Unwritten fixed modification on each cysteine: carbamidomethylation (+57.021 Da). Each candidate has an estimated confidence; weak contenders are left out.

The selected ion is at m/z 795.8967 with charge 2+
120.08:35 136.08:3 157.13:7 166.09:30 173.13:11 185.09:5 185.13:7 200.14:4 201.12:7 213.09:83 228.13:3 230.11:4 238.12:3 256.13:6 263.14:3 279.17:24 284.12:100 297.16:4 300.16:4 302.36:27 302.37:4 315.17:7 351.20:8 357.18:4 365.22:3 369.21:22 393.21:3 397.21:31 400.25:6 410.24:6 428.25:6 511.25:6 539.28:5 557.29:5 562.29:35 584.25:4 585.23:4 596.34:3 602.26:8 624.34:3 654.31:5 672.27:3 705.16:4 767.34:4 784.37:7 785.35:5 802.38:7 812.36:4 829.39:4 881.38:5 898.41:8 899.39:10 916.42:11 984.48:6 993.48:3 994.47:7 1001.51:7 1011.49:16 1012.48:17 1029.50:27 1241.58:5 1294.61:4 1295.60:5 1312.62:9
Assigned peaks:
mz,ion
120.08,imm. F
157.13,internal AL-CO
166.09,y1
173.13,a2
185.09,internal PD-CO
185.13,internal AL
201.12,b2
213.09,internal PD
228.13,internal LGG
279.17,y2
284.12,internal PDA
297.16,b4-H2O
300.16,internal GIE
315.17,b4
357.18,internal IEN
397.21,internal LPDA
400.25,a5
410.24,b5-H2O
428.25,b5
539.28,b6-H2O
557.29,b6
562.29,y5
654.31,b7-NH3
784.37,b8-H2O
785.35,b8-NH3
802.38,b8
898.41,b10-H2O
899.39,b10-NH3
916.42,b10
1001.51,a11
1011.49,b11-H2O
1012.48,b11-NH3
1029.50,b11
1241.58,b13
1294.61,b14-H2O
1295.60,b14-NH3
1312.62,b14
Match: SLGGIENMGGLPDALF
Confidence in the match: 0.99
Mods: none
Elemental formula: C70H111N17O23S
Error: +1.8 ppm
Share of listed intensity explained: 78%
Backbone bonds with an ion: 10 of 15
Source protein: Small ribosomal subunit protein uS2 (rpsB, Q5ZUS8)
Species: Legionella pneumophila
Measured neutral mass: 1589.779 Da
Order not shown by the fragments: S1-L2, N7-M8, P12-D13

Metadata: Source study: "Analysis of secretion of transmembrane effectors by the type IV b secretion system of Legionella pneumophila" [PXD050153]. Origin (species): Legionella pneumophila. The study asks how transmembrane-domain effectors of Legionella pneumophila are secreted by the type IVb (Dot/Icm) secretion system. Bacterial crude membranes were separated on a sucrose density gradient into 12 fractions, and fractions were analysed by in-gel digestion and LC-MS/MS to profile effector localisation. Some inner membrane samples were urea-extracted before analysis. Digestion enzyme: trypsin. Data were collected with HCD fragmentation on Q Exactive.